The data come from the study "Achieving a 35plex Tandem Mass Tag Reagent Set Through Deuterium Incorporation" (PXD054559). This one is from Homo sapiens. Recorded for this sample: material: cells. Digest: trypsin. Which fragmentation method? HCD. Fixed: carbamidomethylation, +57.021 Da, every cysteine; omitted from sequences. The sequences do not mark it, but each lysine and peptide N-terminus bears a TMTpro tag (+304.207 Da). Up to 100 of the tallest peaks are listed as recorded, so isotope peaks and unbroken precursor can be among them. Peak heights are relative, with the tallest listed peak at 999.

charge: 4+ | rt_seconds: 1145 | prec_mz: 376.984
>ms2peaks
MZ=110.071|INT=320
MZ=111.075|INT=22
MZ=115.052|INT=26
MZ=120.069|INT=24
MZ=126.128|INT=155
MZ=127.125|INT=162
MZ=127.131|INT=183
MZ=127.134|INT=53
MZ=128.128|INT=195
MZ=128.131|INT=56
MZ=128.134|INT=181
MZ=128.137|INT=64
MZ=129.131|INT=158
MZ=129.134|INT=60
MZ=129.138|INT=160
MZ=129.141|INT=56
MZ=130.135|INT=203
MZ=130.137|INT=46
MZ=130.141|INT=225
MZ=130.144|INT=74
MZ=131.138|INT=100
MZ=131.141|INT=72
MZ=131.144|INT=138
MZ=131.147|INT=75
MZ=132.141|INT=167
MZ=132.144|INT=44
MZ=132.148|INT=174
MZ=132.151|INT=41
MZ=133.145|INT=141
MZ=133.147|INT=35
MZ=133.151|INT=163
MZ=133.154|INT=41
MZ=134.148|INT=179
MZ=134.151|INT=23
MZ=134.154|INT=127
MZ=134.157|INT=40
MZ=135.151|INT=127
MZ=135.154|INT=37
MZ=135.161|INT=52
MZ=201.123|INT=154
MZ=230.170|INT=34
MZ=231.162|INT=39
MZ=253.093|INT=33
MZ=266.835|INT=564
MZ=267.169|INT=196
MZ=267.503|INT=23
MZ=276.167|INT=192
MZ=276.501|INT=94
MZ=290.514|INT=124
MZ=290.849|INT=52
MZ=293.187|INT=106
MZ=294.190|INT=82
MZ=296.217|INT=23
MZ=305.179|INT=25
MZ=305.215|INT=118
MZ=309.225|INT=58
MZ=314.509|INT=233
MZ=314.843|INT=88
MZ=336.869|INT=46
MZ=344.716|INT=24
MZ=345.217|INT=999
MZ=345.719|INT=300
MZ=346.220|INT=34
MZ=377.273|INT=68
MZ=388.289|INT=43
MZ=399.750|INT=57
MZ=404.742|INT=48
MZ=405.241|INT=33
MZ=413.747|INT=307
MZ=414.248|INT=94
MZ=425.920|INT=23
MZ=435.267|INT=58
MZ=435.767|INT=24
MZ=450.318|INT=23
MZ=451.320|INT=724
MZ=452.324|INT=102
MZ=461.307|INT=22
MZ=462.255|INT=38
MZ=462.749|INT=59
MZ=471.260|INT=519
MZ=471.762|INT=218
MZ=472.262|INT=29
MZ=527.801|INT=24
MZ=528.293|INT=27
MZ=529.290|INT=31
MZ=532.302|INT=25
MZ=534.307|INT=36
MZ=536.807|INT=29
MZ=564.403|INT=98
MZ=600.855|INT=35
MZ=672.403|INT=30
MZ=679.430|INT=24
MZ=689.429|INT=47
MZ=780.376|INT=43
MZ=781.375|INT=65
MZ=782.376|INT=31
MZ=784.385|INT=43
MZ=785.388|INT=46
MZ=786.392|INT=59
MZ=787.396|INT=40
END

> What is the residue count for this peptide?
Peptide length = 7 residues.

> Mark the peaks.
- y1 +K, 451.320
- y2 +L, 564.403
- y3 +D, 679.430
- b1 2+ +R, 231.162
- b3 +LD, 689.429
- b3 2+, 345.217
- b4 2+ +H, 413.747
- b4 3+, 276.167
- b5 2+ +D, 471.260
- b5 3+, 314.509
- b6 2+ +L, 527.801
- b3-NH3, 672.403
- b4-H2O 2+, 404.742
- b5-H2O 2+, 462.255
- b5-NH3 2+, 462.749
- internal DH, 253.093
- H immonium, 110.071
- cleaved tag, 305.215
- reporter, 126.128
- reporter, 127.125
- reporter, 127.131
- reporter, 127.134
- reporter, 128.128
- reporter, 128.131
- reporter, 128.134
- reporter, 128.137
- reporter, 129.131
- reporter, 129.134
- reporter, 129.138
- reporter, 129.141
- reporter, 130.135
- reporter, 130.137
- reporter, 130.141
- reporter, 130.144
- reporter, 131.138
- reporter, 131.141
- reporter, 131.144
- reporter, 131.147
- reporter, 132.141
- reporter, 132.144
- reporter, 132.148
- reporter, 132.151
- reporter, 133.145
- reporter, 133.147
- reporter, 133.151
- reporter, 133.154
- reporter, 134.148
- reporter, 134.151
- reporter, 134.154
- reporter, 134.157
- reporter, 135.151
- reporter, 135.154
- reporter, 135.161
- H immonium iso1, 111.075
- b4 3+ iso1, 276.501
- b5 3+ iso1, 314.843
- b3 2+ iso1, 345.719
- b3 2+ iso2, 346.220
- b4-H2O 2+ iso1, 405.241
- b4 2+ iso1, 414.248
- y1 iso1, 452.324
- b5 2+ iso1, 471.762
- b5 2+ iso2, 472.262

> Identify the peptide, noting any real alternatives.
RLDHDLK
How sure: 99%
Competing matches: none close

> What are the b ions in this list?
b1, b3, b4, b5 and b6.

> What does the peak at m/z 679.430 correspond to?
The m/z 679.430 peak is y3, meaning the last 3 residues (DLK), charge 1+.